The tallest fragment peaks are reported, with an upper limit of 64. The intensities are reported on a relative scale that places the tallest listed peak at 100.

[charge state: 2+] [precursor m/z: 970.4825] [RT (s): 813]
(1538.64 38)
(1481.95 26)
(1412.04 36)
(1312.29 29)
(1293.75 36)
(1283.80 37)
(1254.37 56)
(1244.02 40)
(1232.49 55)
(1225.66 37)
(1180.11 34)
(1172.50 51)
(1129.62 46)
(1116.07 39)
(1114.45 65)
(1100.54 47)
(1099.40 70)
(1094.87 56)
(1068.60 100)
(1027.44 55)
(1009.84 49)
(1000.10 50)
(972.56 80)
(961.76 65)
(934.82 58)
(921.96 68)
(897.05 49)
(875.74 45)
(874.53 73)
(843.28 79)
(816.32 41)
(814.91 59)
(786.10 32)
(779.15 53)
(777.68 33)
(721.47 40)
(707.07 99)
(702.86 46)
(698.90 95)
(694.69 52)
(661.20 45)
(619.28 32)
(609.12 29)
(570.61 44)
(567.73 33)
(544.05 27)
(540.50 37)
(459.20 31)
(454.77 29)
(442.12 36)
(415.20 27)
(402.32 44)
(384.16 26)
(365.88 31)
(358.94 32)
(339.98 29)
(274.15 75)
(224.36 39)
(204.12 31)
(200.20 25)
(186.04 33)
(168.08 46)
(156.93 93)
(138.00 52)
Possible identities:
#1 AQGRGEVGSGAGPGTQAGPSAK (very likely)
Elemental formula: C78H130N28O30
Error: -0.2 ppm
Cleavages seen: 5 of 21
Protein: Ubiquitin carboxyl-terminal hydrolase 19 (Usp19, Q3UJD6)
Organism: Mus musculus
Interpreted peaks: y(4)+ 402.32 | y(5)+ 459.20 | y(9)+ 816.32 | b(2)+ 200.20 | b(12)+ 1027.44 | b(17)+ 1481.95 | b(18)+ 1538.64 | y(4)-H2O+ 384.16 | p-H2O++ 961.76

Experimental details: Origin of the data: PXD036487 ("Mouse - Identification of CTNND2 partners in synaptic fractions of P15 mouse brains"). Sample species: Mus musculus. Conditions of this sample: strain: Swiss; material: brain synaptic membrane fraction; time: postnatal day 15. Protease: trypsin. Spectra were acquired by HCD fragmentation; the instrument was Orbitrap Fusion. Expect fragment mass errors of up to 0.5 m/z.